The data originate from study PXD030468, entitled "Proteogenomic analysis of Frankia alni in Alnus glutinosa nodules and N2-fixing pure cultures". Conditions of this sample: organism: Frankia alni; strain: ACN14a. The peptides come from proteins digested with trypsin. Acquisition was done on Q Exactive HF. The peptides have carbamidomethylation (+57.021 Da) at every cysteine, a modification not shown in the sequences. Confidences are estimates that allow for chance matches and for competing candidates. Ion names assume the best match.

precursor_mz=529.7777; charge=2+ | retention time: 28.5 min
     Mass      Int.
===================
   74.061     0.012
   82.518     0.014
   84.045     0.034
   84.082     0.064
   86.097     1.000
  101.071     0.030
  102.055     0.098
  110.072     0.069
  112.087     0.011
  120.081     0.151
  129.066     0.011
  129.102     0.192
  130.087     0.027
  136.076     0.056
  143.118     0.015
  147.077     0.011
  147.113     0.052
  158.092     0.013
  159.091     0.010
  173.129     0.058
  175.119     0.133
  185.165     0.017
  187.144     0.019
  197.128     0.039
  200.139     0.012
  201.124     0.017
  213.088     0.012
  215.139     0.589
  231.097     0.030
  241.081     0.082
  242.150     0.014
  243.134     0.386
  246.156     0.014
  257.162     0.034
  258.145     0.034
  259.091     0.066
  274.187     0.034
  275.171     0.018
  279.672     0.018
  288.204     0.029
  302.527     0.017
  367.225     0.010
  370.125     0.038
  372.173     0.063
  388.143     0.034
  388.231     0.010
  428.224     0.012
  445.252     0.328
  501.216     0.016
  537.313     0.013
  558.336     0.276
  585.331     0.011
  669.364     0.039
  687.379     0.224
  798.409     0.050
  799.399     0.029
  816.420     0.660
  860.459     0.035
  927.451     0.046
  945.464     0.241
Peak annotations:
- y1 +R, 175.12
- y2 +V, 274.19
- y3 +N, 388.23
- y4 +G, 445.25
- y5 +L, 558.34
- y5 2+, 279.67
- y6 +E, 687.38
- y7 +E, 816.42
- y8 +E, 945.46
- b2 +IE, 243.13
- b3 +E, 372.17
- b4 +E, 501.22
- y1-NH3, 158.09
- y2-NH3, 257.16
- y4-NH3, 428.22
- y6-H2O, 669.36
- y7-H2O, 798.41
- y7-NH3, 799.40
- y8-H2O, 927.45
- a2, 215.14
- internal EE-CO, 231.10
- internal EE-H2O, 241.08
- internal EE, 259.09
- imm. E-H2O, 84.05
- imm. L/I, 86.10
- imm. E, 102.06
- imm. R-NH3, 112.09
Putative IDs:
1) IEEELGNVR	very strong
Theoretical neutral mass: 1057.5404 Da; Explained intensity: 80%; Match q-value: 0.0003; Residues whose order the peaks leave open: none